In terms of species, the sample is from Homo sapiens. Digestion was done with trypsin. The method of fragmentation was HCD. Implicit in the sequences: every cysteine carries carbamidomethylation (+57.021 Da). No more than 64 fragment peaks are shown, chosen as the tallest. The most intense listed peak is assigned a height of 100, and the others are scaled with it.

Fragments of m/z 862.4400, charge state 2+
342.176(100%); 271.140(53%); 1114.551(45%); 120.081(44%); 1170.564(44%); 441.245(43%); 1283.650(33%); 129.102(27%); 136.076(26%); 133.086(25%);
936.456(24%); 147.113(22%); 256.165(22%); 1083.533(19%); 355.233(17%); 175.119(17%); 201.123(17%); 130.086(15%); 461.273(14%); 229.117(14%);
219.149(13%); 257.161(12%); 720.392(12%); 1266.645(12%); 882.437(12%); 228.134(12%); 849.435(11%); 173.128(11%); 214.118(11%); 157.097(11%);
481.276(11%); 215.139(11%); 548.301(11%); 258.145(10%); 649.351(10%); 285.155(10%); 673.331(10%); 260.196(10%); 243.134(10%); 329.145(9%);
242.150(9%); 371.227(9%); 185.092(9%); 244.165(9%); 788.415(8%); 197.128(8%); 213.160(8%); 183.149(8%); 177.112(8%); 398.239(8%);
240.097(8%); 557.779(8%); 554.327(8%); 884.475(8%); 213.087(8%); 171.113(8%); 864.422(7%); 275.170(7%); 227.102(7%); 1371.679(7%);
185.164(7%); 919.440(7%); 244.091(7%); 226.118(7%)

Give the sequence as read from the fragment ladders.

From precursor m/z 862.4400 and charge 2+, the neutral mass comes to 1722.865 Da.

y series, reading in from the C-terminus, initial value water plus a proton (19.018):
y1 147.113: +128.095 = K
y2 275.170: +128.057 = Q
y4 461.273: +186.103 = a gap consistent with S + V
y5 548.301: +87.028 = S
y6 649.351: +101.050 = T
y7 720.392: +71.041 = A
y8 849.435: +129.043 = E
y9 936.456: +87.021 = S
y10 1083.533: +147.077 = F
y11 1170.564: +87.031 = S
y12 1283.650: +113.086 = L/I
The gap from the last y ion to the whole peptide (MH+) is 440.22, which corresponds to an unassigned stretch

b series | from N-terminus | start H+ (1.007):
b? 157.097: +156.090 = a gap consistent with R, or G + V
b? 214.118: +57.021 = G
b? 271.140: +57.022 = G
b? 342.176: +71.036 = A
b? 441.245: +99.069 = V
b? 554.327: +113.082 = L/I
b? 788.415: +234.088 = a gap consistent with A + Y, or F + S

What the steps support is <156.090>GGAVLSFSEATS<186.103>QK; they leave the rest open. Mass does not tell L from I, so L stands for either.

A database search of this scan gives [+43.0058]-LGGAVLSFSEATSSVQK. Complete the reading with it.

- [+43.0058]-L: calculated 156.090, observed 156.090
- SV: calculated 186.100, observed 186.103
Peptide mass: 1722.879 Da (calculated).

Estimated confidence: 0.99
Marked peaks:
120.081 imm F
129.102 a1
130.086 y1-NH3
147.113 y1
157.097 b1
171.113 int AV
173.128 int LS-CO
185.164 int VL-CO
201.123 int LS
213.160 int VL
214.118 b2
228.134 int VQ
257.161 y2-H2O
258.145 y2-NH3
271.140 b3
275.170 y2
285.155 int GGAV
342.176 b4
371.227 int AVLS
441.245 b5
461.273 y4
548.301 y5
554.327 b6
649.351 y6
720.392 y7
788.415 b8
849.435 y8
919.440 y9-NH3
936.456 y9
1083.533 y10
1170.564 y11
1283.650 y12